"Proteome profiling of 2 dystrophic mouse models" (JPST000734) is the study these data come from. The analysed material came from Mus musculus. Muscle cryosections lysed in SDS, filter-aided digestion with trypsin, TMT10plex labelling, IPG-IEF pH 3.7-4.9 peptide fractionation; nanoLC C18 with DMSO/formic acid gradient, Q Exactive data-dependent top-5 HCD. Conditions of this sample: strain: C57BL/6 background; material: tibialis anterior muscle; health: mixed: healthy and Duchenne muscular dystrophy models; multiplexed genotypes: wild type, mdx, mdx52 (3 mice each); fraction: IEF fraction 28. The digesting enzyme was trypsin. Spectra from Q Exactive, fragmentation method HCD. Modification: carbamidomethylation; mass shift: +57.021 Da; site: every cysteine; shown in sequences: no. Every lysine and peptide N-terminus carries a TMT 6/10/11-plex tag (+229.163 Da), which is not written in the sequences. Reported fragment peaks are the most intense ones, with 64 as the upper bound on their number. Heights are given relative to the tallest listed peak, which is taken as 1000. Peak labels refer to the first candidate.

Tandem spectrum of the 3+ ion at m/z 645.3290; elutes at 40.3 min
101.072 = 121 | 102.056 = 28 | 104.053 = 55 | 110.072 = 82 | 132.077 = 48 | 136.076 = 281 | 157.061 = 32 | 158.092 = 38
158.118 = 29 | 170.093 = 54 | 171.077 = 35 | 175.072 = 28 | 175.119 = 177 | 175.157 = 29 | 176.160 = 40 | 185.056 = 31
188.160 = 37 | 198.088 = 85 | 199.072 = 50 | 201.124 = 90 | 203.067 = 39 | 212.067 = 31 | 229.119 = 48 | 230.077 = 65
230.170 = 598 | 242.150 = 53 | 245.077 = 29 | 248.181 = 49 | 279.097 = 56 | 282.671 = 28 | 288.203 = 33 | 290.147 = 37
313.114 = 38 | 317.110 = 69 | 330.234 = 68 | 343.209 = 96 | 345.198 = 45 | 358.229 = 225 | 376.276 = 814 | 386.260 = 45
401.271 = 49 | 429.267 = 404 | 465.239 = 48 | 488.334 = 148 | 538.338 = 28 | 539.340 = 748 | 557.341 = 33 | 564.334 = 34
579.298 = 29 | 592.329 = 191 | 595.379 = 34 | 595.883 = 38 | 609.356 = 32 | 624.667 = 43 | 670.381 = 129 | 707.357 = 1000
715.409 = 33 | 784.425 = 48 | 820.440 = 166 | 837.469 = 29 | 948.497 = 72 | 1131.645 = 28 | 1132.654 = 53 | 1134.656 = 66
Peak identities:
- 376.276: y(1)
- 539.340: y(2)
- 670.381: y(3)
- 784.425: y(4)
- 358.229: b(1)
- 429.267: b(2)
- 592.329: b(3)
- 707.357: b(4)
- 820.440: b(5)
- 948.497: b(6)
- 330.234: a(1)
- 401.271: a(2)
- 564.334: a(3)
- 175.072: int(SD-28)
- 185.056: int(SD-18)
- 201.124: int(DL-28)
- 203.067: int(SD)
- 229.119: int(DL)
- 230.077: int(DN)
- 242.150: int(LQ)
- 279.097: int(YD)
- 317.110: int(SDN)
- 101.072: Imm-Q
- 104.053: Imm-M
- 136.076: Imm-Y
- 230.170: whole tag
Shortlist:
  QAYDLQSDNMYK - 0.99
Error: -0.3 ppm | Bonds covered: 10 of 11 | From protein: Nebulin (Neb, A0A571BF58) | Residues: 2883-2894 | Taxon: Mus musculus